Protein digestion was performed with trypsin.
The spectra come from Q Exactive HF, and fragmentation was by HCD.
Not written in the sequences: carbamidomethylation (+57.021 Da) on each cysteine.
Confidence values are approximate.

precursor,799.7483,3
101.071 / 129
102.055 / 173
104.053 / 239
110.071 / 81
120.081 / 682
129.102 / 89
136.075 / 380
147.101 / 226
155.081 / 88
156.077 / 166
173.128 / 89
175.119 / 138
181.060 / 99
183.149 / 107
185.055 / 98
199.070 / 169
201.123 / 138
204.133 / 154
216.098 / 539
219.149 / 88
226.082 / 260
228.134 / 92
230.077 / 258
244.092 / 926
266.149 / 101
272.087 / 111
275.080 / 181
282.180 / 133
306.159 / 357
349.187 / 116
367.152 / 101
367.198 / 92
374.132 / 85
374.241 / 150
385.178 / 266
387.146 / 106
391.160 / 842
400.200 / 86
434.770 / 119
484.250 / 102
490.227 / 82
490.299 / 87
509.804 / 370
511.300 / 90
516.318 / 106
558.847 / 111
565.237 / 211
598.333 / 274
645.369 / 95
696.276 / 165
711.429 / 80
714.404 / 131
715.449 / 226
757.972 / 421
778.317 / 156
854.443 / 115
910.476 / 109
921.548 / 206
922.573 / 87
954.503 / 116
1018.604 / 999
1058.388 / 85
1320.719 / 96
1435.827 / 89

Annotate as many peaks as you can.
204.133 -> y_2 | 374.241 -> y_4 | 511.300 -> y_5 | 598.333 -> y_6 | 921.548 -> y_9 | 1018.604 -> y_10 | 509.804 -> y_10^2+ | 1320.719 -> y_13 | 854.443 -> y_16^2+ | 954.503 -> y_18^2+ | 244.092 -> b_2 | 391.160 -> b_3 | 490.227 -> b_4 | 129.102 -> y_1-18 | 226.082 -> b_2-18 | 374.132 -> b_3-17 | 216.098 -> a_2 | 173.128 -> int SL-28 | 201.123 -> int SL | 228.134 -> int IN | 275.080 -> int NC | 645.369 -> int PPLISH | 101.071 -> Q immonium | 102.055 -> E immonium | 110.071 -> H immonium | 120.081 -> F immonium

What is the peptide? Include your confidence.
1. NEFVSLINCSSQPPLISHGIGK, 0.99